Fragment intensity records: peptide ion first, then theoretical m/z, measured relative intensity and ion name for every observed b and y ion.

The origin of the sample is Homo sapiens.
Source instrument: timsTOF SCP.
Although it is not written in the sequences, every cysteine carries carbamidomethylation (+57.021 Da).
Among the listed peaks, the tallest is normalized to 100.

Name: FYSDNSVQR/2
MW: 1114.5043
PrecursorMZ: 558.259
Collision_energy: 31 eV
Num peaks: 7
311.139 52 b2
402.246 49 y3
489.278 38 y4
603.321 59 y5
718.348 61 y6
805.380 100 y7
968.443 54 y8

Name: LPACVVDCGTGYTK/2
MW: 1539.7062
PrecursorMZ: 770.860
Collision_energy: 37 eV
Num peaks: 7
211.144 73 b2
541.280 78 b5
626.314 27 y6
901.372 80 y8
1000.440 55 y9
1330.577 100 y12
1427.629 49 y13

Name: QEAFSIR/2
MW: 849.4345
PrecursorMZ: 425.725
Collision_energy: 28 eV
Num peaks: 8
258.108 27 b2
288.203 20 y2
375.235 100 y3
476.214 32 b4
522.303 65 y4
563.246 14 b5
593.341 78 y5
722.383 16 y6

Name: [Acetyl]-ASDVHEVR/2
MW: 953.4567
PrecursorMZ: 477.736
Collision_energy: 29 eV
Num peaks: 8
274.187 37 y2
316.114 43 b3
403.230 60 y3
540.289 100 y4
639.357 23 y5
754.384 46 y6
780.352 32 b7
841.416 18 y7

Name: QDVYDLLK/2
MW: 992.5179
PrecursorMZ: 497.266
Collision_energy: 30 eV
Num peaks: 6
244.093 82 b2
260.197 100 y2
488.308 90 y4
651.371 86 y5
750.440 43 y6
865.467 26 y7

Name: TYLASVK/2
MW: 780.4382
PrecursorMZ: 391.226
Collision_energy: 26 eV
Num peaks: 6
246.181 22 y2
333.213 24 y3
378.202 24 b3
404.250 38 y4
517.334 100 y5
680.398 24 y6

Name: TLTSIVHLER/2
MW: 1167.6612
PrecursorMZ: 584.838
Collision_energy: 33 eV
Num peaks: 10
215.139 58 b2
304.162 27 y2
417.246 20 y3
516.303 36 b5
554.305 57 y4
615.371 10 b6
653.373 68 y5
766.457 79 y6
853.489 46 y7
954.537 100 y8

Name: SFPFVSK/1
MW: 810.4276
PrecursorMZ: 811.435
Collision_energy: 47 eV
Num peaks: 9
234.145 58 y2
332.160 98 b3
333.213 100 y3
479.229 26 b4
480.282 88 y4
577.334 80 y5
578.297 39 b5
665.329 38 b6
724.403 55 y6

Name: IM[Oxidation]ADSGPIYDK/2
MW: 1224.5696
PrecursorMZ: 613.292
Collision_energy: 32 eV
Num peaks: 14
261.127 18 b2
262.140 23 y2
332.164 10 b3
425.203 39 y3
447.191 22 b4
534.223 34 b5
591.244 53 b6
635.340 40 y5
692.361 39 y6
779.393 100 y7
801.381 37 b8
894.420 42 y8
965.457 74 y9
1112.493 40 y10

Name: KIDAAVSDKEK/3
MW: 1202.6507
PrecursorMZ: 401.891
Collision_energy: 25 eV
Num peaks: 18
276.155 27 y2
303.658 29 y5(2+)
343.198 30 b7(2+)
353.193 100 y6(2+)
357.213 67 b3
404.250 36 y3
424.230 72 y8(2+)
428.250 38 b4
481.743 46 y9(2+)
499.287 69 b5
519.277 17 y4
538.285 29 y10(2+)
598.356 13 b6
606.309 80 y5
705.378 53 y6
776.415 25 y7
847.452 26 y8
962.479 48 y9

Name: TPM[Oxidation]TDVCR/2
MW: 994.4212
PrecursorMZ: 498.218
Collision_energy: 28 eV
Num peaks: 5
335.150 97 y2
434.218 52 y3
549.245 100 y4
650.293 49 y5
797.328 77 y6

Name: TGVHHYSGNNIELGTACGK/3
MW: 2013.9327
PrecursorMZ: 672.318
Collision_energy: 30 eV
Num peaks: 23
364.165 31 y3
395.204 18 b4
435.202 27 y4
474.745 10 y9(2+)
477.215 37 b9(2+)
531.766 36 y10(2+)
534.236 100 b10(2+)
536.250 17 y5
590.778 63 b11(2+)
593.271 21 y6
617.298 41 y12(2+)
655.300 39 b12(2+)
695.326 28 b6
706.355 51 y7
711.842 44 b13(2+)
742.346 46 y14(2+)
782.358 16 b7
810.875 56 y15(2+)
835.398 84 y8
839.379 32 b8
948.482 29 y9
953.422 31 b9
1067.465 84 b10

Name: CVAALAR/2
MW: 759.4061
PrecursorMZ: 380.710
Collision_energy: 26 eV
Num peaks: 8
246.156 16 y2
260.106 12 b2
331.143 19 b3
359.240 15 y3
430.277 17 y4
501.314 100 y5
515.265 5 b5
600.383 23 y6